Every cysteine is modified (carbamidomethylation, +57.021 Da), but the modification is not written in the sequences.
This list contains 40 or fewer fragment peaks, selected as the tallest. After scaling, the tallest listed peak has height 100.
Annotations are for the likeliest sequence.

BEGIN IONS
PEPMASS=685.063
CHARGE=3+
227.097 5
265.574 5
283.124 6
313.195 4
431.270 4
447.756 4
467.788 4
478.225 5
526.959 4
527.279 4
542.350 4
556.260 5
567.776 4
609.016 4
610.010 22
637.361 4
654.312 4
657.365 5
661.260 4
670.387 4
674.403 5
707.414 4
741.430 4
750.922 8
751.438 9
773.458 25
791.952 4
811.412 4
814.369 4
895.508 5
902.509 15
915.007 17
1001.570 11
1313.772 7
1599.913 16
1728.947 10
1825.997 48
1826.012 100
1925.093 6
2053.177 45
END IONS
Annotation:
| m/z | ion |
|---|---|
| 431.270 | y4 |
| 674.403 | y6 +SR |
| 773.458 | y7 +V |
| 902.509 | y8 +E |
| 1001.570 | y9 +V |
| 707.414 | y13++ |
| 750.922 | y14++ +S |
| 1599.913 | y15 +V |
| 1728.947 | y16 +Q(+0.98) |
| 1825.997 | y17 +P |
| 1925.093 | y18 +V |
| 657.365 | y6-NH3 |
| 791.952 | y15-NH3++ |
| 2053.177 | precursor |
Matches:
  KVPQ(+0.98)VSTPTLVEVSRNLGK (0.85)
  KVPQVSTPTLVEVSRNLGK as its M+1 isotope (0.10)
Modified residues: deamidation on Q4; Formula: C90H157N25O29; Species: Homo sapiens; Observed mass: 2052.167 Da

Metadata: This sample is of Homo sapiens origin. The enzyme used for digestion was trypsin. Tandem mass spectra were obtained on timsTOF Pro. Charge deconvolution was applied to those fragments whose charge was readable.